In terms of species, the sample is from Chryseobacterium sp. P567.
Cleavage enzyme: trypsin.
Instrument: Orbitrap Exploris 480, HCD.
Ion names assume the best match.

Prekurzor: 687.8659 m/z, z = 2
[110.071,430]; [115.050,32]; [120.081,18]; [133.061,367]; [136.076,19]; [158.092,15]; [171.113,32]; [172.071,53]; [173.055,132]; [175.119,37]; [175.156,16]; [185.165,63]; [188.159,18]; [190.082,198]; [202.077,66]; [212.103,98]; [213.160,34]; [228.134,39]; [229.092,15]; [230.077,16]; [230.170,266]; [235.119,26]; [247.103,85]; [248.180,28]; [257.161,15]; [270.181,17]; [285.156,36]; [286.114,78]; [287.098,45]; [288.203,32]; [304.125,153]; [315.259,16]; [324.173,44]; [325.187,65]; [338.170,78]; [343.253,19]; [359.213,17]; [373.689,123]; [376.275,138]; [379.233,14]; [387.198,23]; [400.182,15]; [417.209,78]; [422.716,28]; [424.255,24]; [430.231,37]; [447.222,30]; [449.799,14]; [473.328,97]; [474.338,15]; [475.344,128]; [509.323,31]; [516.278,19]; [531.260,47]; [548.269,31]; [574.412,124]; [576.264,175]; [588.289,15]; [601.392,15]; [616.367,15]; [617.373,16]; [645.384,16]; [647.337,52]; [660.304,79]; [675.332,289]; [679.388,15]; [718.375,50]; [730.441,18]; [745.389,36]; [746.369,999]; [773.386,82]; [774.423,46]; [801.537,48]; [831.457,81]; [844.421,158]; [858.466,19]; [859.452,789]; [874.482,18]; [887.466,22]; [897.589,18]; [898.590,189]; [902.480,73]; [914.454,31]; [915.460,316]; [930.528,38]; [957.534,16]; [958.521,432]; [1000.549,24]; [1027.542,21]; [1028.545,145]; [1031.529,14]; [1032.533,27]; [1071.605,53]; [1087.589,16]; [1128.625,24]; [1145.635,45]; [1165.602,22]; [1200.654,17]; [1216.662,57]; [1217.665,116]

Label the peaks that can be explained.
y_1 = 133.061, y_2 = 190.082, y_3 = 247.103, y_4 = 304.125, y_5 = 417.209, y_6 = 516.278, b_2 = 447.222, b_3 = 576.264, b_4 = 675.332, b_5 = 746.369, b_6 = 859.452, b_7 = 958.521, b_8 = 1071.605, b_9 = 1128.625, y_1-H2O = 115.050, y_2-H2O = 172.071, y_2-NH3 = 173.055, y_3-H2O = 229.092, y_3-NH3 = 230.077, y_4-H2O = 286.114, y_4-NH3 = 287.098, y_5-NH3 = 400.182, a_3 = 548.269, a_4 = 647.337, a_5 = 718.375, a_6 = 831.457, a_7 = 930.528, internal VA = 171.113, internal IV-CO = 185.165, internal IV = 213.160, internal IGG = 228.134, internal VIG = 270.181, internal IGGG = 285.156, tag ion = 230.170

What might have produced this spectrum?
[TMT6plex]-GC[Carbamidomethyl]EVAIVIGGGN
Probability: 99%

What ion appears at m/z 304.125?
It is y_4 at m/z 304.125: the last 4 residues (GGGN), charge 1+.

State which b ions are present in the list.
b2, b3, b4, b5, b6, b7, b8 and b9.

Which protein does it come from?
Uridylate kinase (pyrH, A0A1Z3VZP7, Chryseobacterium indologenes), residues 42 to 53; it is shared, with other genes numbering 1.